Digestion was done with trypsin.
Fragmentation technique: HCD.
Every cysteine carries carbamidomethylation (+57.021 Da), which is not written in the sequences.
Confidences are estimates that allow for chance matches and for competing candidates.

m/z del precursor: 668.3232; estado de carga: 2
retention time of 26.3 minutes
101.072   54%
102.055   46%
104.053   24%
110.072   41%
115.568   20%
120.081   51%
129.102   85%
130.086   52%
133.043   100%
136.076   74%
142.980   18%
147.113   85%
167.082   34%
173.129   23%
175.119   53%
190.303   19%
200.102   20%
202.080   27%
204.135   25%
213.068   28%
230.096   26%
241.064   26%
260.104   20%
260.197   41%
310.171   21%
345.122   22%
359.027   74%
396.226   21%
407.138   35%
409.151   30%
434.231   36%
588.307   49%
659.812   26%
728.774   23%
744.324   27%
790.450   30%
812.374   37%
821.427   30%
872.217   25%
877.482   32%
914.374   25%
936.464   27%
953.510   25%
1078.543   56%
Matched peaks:
147.11	y1 +K
260.20	y2 +L
790.45	y7
877.48	y8 +S
588.31	y11++ +PSN
345.12	b3 +CPS
129.10	y1-H2O
130.09	y1-NH3
133.04	a1
230.10	a2
659.81	p-NH3++
101.07	immonium Q
104.05	immonium M
Rank 1: CPSNSMVQATLK
Estimated confidence: secure, 99%
Modified residues: only the fixed ones
Calculated mass: 1334.6323 Da
Matched intensity: 38%
Cleavages seen: 6 of 11
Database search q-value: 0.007
Measured neutral mass: 1334.632 Da
Stretches of unproven order: P2-S3, M6-T10